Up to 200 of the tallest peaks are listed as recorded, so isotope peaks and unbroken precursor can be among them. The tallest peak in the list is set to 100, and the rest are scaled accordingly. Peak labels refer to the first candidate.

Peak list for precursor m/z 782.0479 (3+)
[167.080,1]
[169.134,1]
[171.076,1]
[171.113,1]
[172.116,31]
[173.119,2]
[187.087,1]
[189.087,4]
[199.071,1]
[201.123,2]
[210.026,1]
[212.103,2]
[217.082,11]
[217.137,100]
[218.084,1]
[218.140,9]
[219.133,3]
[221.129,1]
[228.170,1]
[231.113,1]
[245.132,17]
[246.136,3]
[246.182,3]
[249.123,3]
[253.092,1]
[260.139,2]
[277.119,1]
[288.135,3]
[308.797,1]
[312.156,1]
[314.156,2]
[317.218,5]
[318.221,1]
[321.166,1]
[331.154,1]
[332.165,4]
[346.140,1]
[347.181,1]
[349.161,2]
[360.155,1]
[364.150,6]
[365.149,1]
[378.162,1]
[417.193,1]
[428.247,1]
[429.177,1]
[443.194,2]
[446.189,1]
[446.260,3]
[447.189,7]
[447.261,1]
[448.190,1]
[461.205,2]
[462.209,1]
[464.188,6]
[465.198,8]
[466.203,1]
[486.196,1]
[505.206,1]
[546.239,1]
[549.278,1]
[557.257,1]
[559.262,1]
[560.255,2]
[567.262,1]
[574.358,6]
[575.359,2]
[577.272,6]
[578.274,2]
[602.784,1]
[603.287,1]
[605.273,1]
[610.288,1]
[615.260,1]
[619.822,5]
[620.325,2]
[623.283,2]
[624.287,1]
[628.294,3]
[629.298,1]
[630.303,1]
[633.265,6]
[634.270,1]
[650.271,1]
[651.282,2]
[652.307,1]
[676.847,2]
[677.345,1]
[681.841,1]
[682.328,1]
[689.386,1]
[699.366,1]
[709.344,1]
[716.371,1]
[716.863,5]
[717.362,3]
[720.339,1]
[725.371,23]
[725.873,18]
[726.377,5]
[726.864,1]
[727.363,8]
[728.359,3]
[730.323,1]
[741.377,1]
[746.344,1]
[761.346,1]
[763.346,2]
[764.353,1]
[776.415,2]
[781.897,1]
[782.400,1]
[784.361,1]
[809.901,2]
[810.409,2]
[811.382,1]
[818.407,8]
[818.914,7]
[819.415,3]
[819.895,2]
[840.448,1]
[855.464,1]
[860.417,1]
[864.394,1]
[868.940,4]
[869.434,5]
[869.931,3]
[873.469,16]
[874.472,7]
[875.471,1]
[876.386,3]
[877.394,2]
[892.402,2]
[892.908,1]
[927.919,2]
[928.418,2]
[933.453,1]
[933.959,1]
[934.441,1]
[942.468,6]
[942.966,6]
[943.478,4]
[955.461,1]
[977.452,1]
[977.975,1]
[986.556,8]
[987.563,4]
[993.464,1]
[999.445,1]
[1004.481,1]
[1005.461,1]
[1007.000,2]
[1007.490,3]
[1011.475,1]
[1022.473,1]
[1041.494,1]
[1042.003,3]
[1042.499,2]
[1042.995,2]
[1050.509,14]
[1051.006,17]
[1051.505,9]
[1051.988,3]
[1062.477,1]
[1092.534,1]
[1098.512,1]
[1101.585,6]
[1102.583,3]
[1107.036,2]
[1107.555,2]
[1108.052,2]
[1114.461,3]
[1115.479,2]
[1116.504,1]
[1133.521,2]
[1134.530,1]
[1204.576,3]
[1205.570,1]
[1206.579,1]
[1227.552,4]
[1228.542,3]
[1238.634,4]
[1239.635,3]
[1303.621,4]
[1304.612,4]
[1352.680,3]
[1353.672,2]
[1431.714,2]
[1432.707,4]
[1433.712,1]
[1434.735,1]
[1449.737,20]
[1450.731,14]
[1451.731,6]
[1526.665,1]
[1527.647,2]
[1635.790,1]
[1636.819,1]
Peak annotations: 246.18 is y(2) +VK, 317.22 is y(3) +A, 446.26 is y(4) +E, 574.36 is y(5) +K, 689.39 is y(6) +D, 776.42 is y(7) +S, 873.47 is y(8) +P, 986.56 is y(9) +L, 1101.59 is y(10) +D, 1238.63 is y(11) +H, 619.82 is y(11) 2+, 1352.68 is y(12) +N, 676.85 is y(12) 2+, 1449.74 is y(13) +P, 725.37 is y(13) 2+, 1635.79 is y(14) +W, 818.41 is y(14) 2+, 868.94 is y(15) 2+ +T, 942.47 is y(16) 2+ +F, 1007.00 is y(17) 2+ +E, 1050.51 is y(18) 2+ +S, 1107.04 is y(19) 2+ +I, 245.13 is b(2) +MI, 332.17 is b(3) +S, 461.21 is b(4) +E, 228.17 is y(2)-H2O, 428.25 is y(4)-H2O, 855.46 is y(8)-H2O, 1431.71 is y(13)-H2O, 1432.71 is y(13)-NH3, 716.37 is y(13)-H2O 2+, 716.86 is y(13)-NH3 2+, 809.90 is y(14)-NH3 2+, 860.42 is y(15)-NH3 2+, 933.45 is y(16)-H2O 2+, 1041.49 is y(18)-H2O 2+, 1042.00 is y(18)-NH3 2+, 314.16 is b(3)-H2O, 443.19 is b(4)-H2O, 1005.46 is b(17)-H2O 2+, 217.14 is a(2), 171.11 is internal-AV, 189.09 is internal-SE-CO, 199.07 is internal-SE-H2O, 201.12 is internal-IS, 212.10 is internal-PN, 217.08 is internal-SE, 221.13 is internal-FT-CO, 231.11 is internal-FT-H2O, 249.12 is internal-FT, 253.09 is internal-HD, 260.14 is internal-TW-CO, 277.12 is internal-EF, 288.14 is internal-TW, 346.14 is internal-SEF-H2O, 349.16 is internal-PNH, 364.15 is internal-SEF, 464.19 is internal-PNHD, 465.20 is internal-SEFT, 557.26 is internal-PSDKE, 577.27 is internal-PNHDL, 628.29 is internal-PSDKEA, 218.08 is internal-SE M+1, 218.14 is a(2) M+1, 246.14 is b(2) M+1, 318.22 is y(3) M+1, 447.26 is y(4) M+1, 462.21 is b(4) M+1, 466.20 is internal-SEFT M+1, 575.36 is y(5) M+1, 578.27 is internal-PNHDL M+1, 620.33 is y(11) 2+ M+1, 629.30 is internal-PSDKEA M+1, 677.35 is y(12) 2+ M+1, 717.36 is y(13)-NH3 2+ M+1, 725.87 is y(13) 2+ M+1, 726.38 is y(13) 2+ M+2, 810.41 is y(14)-NH3 2+ M+1, 818.91 is y(14) 2+ M+1, 819.42 is y(14) 2+ M+2, 869.43 is y(15) 2+ M+1, 869.93 is y(15) 2+ M+2, 874.47 is y(8) M+1, 875.47 is y(8) M+2, 933.96 is y(16)-H2O 2+ M+1, 942.97 is y(16) 2+ M+1, 987.56 is y(9) M+1, 1042.50 is y(18)-NH3 2+ M+1, 1043.00 is y(18)-NH3 2+ M+2, 1051.01 is y(18) 2+ M+1, 1051.51 is y(18) 2+ M+2, 1102.58 is y(10) M+1, 1239.64 is y(11) M+1, 1353.67 is y(12) M+1, 1433.71 is y(13)-NH3 M+1, 1450.73 is y(13) M+1, 1451.73 is y(13) M+2
Call: MISEFTWPNHDLPSDKEAVK, probability 0.99
Formula: C105H158N26O33S | Calculated monoisotopic mass: 2343.1205 Da | Error: +0.6 ppm | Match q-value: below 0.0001 | Protein match: Unconventional myosin-Id (MYO1D, O94832) | Location: 641-660 | Species: Homo sapiens

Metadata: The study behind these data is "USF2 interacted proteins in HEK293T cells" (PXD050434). Derived from Homo sapiens. Conditions of this sample: strain: HEK293T; material: cells; genotype: overexpression of GFP-USF2; treatment: GFP-Trap pull-down (bait GFP-USF2); extract: GFP-Trap eluate. For digestion, trypsin was used. Instrument used: Orbitrap Exploris 240. Fragmentation used: HCD.